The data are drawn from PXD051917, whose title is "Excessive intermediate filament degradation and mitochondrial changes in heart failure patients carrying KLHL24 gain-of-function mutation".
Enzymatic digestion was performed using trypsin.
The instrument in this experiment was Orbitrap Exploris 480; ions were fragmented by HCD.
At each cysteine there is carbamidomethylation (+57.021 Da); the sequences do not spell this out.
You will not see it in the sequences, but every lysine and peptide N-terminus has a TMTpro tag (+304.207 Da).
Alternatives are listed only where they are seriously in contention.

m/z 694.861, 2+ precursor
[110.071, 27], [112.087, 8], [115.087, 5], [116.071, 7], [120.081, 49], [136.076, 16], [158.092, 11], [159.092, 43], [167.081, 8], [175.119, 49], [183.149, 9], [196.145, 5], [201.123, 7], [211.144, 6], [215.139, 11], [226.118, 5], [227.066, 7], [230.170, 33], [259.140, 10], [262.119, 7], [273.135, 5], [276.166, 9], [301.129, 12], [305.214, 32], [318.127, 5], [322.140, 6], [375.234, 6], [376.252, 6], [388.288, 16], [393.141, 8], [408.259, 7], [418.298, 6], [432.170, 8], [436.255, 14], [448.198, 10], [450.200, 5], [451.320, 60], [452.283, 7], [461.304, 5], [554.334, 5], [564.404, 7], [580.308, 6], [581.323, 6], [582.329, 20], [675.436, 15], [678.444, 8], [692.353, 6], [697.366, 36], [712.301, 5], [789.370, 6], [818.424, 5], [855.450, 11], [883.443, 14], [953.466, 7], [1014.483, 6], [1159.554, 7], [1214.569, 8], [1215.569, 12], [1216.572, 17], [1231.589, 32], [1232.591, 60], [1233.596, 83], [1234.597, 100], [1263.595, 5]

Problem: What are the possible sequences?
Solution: MFNWMVTR
Reliability: very strong

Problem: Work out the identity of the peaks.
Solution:
y1	175.119
y2	276.166
y3	375.234
y5	692.353
y7	953.466
b1	436.255
b3	697.366
b4	883.443
b5	1014.483
y1-NH3	158.092
y2-NH3	259.140
y6-NH3	789.370
a1	408.259
a4	855.450
internal NWM	432.170
internal FNW	448.198
R-NH3 immonium	112.087
F immonium	120.081
W immonium	159.092
tag ion	305.214

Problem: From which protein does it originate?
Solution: Myosin-6 (MYH6, P13533), residues 436 to 443 (other genes whose proteins hold it: 1).

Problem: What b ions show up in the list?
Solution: b1, b3, b4 and b5.